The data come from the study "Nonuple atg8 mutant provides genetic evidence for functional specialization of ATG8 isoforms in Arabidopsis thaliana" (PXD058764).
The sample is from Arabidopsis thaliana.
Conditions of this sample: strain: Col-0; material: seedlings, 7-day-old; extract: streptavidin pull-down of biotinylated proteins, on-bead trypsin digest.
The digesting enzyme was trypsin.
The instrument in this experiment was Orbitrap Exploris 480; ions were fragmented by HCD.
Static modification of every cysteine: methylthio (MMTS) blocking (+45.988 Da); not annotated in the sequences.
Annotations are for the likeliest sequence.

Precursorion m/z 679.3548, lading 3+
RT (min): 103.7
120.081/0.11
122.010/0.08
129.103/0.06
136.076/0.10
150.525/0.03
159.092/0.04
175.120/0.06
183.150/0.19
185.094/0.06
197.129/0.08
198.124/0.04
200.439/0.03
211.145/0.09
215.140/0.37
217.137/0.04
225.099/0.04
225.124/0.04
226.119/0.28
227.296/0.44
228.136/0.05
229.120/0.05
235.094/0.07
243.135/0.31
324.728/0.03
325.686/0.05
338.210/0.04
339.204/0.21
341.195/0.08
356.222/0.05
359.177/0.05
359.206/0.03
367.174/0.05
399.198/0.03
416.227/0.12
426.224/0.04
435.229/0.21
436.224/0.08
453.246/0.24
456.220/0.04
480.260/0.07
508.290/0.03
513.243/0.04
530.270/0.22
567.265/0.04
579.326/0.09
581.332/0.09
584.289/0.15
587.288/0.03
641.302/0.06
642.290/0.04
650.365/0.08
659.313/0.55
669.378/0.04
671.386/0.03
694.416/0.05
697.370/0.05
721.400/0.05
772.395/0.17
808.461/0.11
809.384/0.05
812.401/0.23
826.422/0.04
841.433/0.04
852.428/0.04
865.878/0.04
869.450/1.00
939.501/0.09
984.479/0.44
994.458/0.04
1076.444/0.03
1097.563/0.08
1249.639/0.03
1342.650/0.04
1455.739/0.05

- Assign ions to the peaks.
  y1 at 175.12 | int. IP-CO at 183.15 | int. PS at 185.09 | int. PQ-CO at 198.12 | int. IP at 211.15 | a2 at 215.14 | b2-H2O at 225.12 | int. PQ at 226.12 | int. LN at 228.14 | int. ID at 229.12 | b2 at 243.14 | b3-H2O at 338.21 | int. IPQ at 339.20 | y3-H2O at 341.20 | b3 at 356.22 | int. LNM at 359.18 | y3 at 359.21 | y4-NH3 at 399.20 | y4 at 416.23 | y8-H2O²⁺ at 426.22 | y8²⁺ at 435.23 | int. PQLN at 453.25 | y5-NH3 at 513.24 | y5 at 530.27 | b5 at 581.33 | int. PQLNM at 584.29 | y6-H2O at 641.30 | y6-NH3 at 642.29 | y6 at 659.31 | b6 at 694.42 | int. PQLNMI at 697.37 | y7 at 772.40 | b7 at 808.46 | y8-NH3 at 852.43 | y8 at 869.45 | b8 at 939.50 | y9 at 984.48 | y10 at 1097.56 | y12 at 1342.65 | y13 at 1455.74

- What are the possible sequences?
  1. EIIPQLNMIDPIENGPSR, probability 99%

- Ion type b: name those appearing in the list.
  b2, b3, b5, b6, b7 and b8.

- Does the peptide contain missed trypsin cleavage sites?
  None present.